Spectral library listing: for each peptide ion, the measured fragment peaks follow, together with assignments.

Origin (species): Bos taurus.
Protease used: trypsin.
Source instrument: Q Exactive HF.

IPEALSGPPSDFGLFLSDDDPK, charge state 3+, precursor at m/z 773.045
169.134,52
175.120,60
183.149,44 a(2)
201.123,68 internal LS
203.066,42 internal SD
226.154,139 y(2)-18
233.165,195 internal LF-28
244.166,999 y(2)
249.160,261
261.160,104 internal LF
272.170,67
277.153,229
298.140,127 internal PEA
318.180,93 internal FGL
320.123,42 internal DFG
357.148,46
359.192,71 y(3)
383.219,69
397.171,119 internal PPSD
411.224,112 b(4)
433.119,106 internal SDDD
448.214,54
474.221,84 y(4)
496.314,56 a(5)
524.312,185 b(5)
541.222,52
546.201,65
589.247,136 y(5)
598.310,42
601.263,71 internal PPSDFG
606.292,51
611.339,81 b(6)
634.810,88
668.358,259 b(7)
676.275,547 y(6)
693.271,153
703.347,49
708.352,58
714.341,58
716.351,41
745.304,57
765.412,64 b(8)
769.348,129
789.360,461 y(7)
858.392,97
882.422,62
913.485,83
936.424,455 y(8)
969.468,117
1049.503,48 y(9)
1050.497,54
1064.522,338 b(11)
1070.511,162
1099.545,48
1106.528,116 y(10)
1155.540,47
1171.559,230
1250.609,64 b(13)-18
1251.597,64
1268.616,391 b(13)
1270.645,254
1381.700,114 b(14)
1382.679,80
1866.919,42
Assignment confidence: very high, 99%

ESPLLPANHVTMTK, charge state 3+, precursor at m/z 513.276
110.071,65 imm H
120.081,123
126.055,103
129.102,272 y(1)-18
130.087,85 y(1)-17
141.102,54
143.118,67
147.113,145 y(1)
169.097,42
171.076,177
171.113,45
175.119,54
183.149,379
189.087,137 a(2)
191.085,53
199.072,97 b(2)-18
199.180,112
206.100,92
211.144,429
212.961,58
217.082,98 b(2)
221.129,42
227.175,61
228.135,114
234.145,76
248.161,82 y(2)
251.121,428
276.133,40
278.115,80
283.140,48 internal PAN
296.124,319 b(3)-18
313.223,113
324.228,112 internal PLL
358.692,41 y(6)^2+
372.213,61
381.214,137
390.232,96
409.208,135 b(4)-18
420.197,49 internal PANH
428.262,116
441.247,277 y(12)^3+
451.230,47 y(8)^2+
480.249,123 y(4)
490.752,52 y(9)-18^2+
491.247,106 y(9)-17^2+
499.758,999 y(9)^2+
503.317,77
519.267,68 internal PANHV
547.785,63 y(10)-17^2+
556.301,323 y(10)^2+
579.316,88 y(5)
600.307,36
618.346,111
685.399,280
729.375,146
746.402,178
751.353,47
800.413,69
807.400,46
830.419,76 y(7)
893.465,108
901.448,57 y(8)
912.533,84
998.506,200 y(9)
Assignment confidence: high, 90%